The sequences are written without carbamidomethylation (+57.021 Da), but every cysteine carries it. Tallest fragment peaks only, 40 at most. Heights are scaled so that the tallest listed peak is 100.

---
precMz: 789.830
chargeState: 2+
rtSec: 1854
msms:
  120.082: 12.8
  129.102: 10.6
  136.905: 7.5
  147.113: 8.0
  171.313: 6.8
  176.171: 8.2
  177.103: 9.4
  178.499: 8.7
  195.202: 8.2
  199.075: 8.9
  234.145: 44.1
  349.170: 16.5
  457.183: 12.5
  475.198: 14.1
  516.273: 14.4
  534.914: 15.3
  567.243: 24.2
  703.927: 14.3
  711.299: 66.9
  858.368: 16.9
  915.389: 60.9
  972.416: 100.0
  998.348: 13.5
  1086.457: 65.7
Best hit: GSGSGFNGGFGSSMDSK (99%)
Chemical formula: C64H95N19O26S
Calculated monoisotopic mass: 1577.6416 Da
Matched intensity: 78%
Bond coverage: 9 of 16
Taxon: Homo sapiens
Measured neutral mass: 1577.645 Da
Order taken from the database: G1-F6, G11-S12, S13-M14
Ions assigned: 120.08 immonium F; 129.10 y1-H2O; 147.11 y1; 234.15 y2; 349.17 y3; 475.20 b6-H2O; 567.24 y5; 711.30 y7; 858.37 y8; 915.39 y9; 972.42 y10; 1086.46 y11

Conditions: Species of origin: Homo sapiens. MS2 fragmentation method: HCD.